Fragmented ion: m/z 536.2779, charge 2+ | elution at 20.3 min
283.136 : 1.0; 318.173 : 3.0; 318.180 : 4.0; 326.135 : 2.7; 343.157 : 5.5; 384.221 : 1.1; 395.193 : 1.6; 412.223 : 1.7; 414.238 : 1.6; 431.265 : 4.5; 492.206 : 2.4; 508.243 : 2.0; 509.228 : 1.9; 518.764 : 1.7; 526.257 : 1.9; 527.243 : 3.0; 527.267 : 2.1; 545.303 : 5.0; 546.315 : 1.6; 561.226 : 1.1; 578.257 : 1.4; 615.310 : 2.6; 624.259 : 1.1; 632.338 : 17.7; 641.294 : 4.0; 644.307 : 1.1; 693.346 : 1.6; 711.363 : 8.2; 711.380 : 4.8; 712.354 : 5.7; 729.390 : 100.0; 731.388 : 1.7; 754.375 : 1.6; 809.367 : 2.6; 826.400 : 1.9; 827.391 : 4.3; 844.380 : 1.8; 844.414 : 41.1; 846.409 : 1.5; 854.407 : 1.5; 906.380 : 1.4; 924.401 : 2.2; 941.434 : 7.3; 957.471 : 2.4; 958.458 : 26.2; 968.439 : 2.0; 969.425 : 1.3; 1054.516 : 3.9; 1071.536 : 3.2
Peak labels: y3 318.180, y4 431.265, y5 545.303, y6 632.338, y7 729.390, y8 844.414, y9 958.458, b3 343.157, b5 527.243, b6 641.294, b7 754.375, y4-NH3 414.238, y6-NH3 615.310, y7-H2O 711.380, y7-NH3 712.354, y8-H2O 826.400, y8-NH3 827.391, y9-NH3 941.434, b3-NH3 326.135, b5-H2O 509.228, b6-NH3 624.259, p-H2O 2+ 527.267, int PSNL 412.223
Plausible peptides:
  INDPSNLNGK (prob. 99%)
Chemical formula: C44H74N14O17; Calculated mass: 1070.5356 Da; Error: +5.2 ppm; Matched intensity: 82%; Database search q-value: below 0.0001

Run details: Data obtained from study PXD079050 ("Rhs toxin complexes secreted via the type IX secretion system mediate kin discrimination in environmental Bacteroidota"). Taxon: Chryseobacterium nematophagum. The sample: material: culture supernatant (secreted proteins); genotype: wild type; time: overnight culture; extract: TCA precipitation. The digest was prepared with trypsin. For these measurements the instrument was timsTOF HT.